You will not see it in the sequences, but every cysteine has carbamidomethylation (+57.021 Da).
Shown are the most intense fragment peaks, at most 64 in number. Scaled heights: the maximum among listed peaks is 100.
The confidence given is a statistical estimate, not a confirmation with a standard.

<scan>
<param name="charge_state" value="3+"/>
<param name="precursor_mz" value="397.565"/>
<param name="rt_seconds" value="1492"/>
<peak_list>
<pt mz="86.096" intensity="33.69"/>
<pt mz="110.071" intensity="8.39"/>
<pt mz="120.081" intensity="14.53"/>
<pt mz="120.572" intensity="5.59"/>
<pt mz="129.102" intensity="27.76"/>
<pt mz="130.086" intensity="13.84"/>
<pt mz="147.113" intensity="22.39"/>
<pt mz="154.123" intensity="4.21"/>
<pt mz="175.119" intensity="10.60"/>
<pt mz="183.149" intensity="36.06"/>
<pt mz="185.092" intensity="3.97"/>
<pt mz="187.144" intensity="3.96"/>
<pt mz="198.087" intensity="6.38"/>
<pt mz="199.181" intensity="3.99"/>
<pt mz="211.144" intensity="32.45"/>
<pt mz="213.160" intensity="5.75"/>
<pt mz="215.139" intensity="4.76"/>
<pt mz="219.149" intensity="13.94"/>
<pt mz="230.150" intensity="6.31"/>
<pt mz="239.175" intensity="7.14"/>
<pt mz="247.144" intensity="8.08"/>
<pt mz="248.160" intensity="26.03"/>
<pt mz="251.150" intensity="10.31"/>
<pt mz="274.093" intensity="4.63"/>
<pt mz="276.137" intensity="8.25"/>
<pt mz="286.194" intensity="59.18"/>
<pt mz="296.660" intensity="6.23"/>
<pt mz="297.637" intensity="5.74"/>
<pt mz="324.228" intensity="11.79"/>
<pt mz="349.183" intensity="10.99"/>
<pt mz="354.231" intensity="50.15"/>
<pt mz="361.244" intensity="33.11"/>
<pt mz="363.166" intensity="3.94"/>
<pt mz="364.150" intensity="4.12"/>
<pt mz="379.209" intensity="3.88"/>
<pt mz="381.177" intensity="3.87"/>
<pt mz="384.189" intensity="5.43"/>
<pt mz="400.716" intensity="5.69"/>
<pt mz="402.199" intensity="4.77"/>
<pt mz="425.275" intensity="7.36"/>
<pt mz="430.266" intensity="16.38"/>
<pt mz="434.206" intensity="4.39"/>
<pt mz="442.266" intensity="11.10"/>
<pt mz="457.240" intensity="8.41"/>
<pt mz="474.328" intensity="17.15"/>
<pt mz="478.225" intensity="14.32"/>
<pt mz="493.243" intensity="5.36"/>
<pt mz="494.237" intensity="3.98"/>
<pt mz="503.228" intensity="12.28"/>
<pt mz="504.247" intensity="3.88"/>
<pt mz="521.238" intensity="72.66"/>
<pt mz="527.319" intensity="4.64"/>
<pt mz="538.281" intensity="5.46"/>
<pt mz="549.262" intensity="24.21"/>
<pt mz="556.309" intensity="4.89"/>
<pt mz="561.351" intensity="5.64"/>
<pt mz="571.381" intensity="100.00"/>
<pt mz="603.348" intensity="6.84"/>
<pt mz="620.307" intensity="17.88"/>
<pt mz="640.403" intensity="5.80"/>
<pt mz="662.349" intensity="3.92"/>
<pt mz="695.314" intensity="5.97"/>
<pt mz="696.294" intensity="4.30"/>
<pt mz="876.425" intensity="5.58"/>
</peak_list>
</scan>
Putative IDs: {"M[+15.9949]KSSAVPIITK": "very high, 99%"}
Modified residues: oxidation on M1; Chemical formula: C52H95N13O16S; Calculated mass: 1189.6740 Da; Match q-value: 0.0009; Source protein: Condensin complex subunit capg-1 (capg-1, G5EFJ4); Observed mass: 1189.673 Da; Residues the ladder does not order: M1-K2, S4-A5
Fragment ions: 147.113: y1, 248.160: y2, 361.244: y3, 474.328: y4, 571.381: y5, 286.194: y5++, 276.137: b2, 363.166: b3, 521.238: b5, 620.307: b6, 129.102: y1-H2O, 130.086: y1-NH3, 230.150: y2-H2O, 457.240: b5-CH4SO, 503.228: b5-H2O, 556.309: b6-CH4SO, 493.243: a5, 183.149: internal PI-CO, 187.144: internal IT-CO, 211.144: internal PI, 215.139: internal IT, 324.228: internal PII, 425.275: internal PIIT, 86.096: imm L/I

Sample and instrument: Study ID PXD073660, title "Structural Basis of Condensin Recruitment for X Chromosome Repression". The sample is from Caenorhabditis elegans. Conditions of this sample: treatment: BS3 cross-linking; dose: 0.5 mM BS3; extract: in-gel trypsin digest of cross-linked bands. Enzymatic digestion was performed using trypsin. The instrument used was Orbitrap Ascend.